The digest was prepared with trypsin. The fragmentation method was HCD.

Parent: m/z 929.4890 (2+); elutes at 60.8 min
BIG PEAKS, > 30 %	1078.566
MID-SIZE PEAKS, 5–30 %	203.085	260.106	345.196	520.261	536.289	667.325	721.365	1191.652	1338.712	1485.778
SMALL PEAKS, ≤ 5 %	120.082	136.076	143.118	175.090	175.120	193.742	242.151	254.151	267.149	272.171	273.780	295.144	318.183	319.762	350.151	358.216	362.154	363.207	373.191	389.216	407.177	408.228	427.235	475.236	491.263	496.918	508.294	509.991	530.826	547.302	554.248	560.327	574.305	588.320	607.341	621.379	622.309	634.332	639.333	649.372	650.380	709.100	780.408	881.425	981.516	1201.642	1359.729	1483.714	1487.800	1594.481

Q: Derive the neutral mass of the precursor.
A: 1856.963 Da [(m/z − 1.00728) × 2].

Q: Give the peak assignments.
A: {"120.08": "Imm-F", "175.09": "a2", "175.12": "y1", "203.09": "b2", "242.15": "int(AGI)", "260.11": "b3", "267.15": "int(FF-CO)", "272.17": "y2", "295.14": "int(FF)", "318.18": "int(GIF)", "345.20": "a4", "373.19": "b4", "389.22": "int(AGIF)", "408.23": "int(IFF)", "491.26": "y9²⁺", "520.26": "b5", "547.30": "y5", "634.33": "y6", "639.33": "a6", "667.33": "b6", "721.37": "y7", "780.41": "b7", "981.52": "y9", "1078.57": "y10", "1191.65": "y11", "1338.71": "y12", "1485.78": "y13"}

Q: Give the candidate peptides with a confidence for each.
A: MAGIFFLPFISSGFAPR
Chance of being right: 99%

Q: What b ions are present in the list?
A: b2, b3, b4, b5, b6 and b7.

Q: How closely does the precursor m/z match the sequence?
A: The calculated m/z is 929.4897, so the error is -0.7 ppm.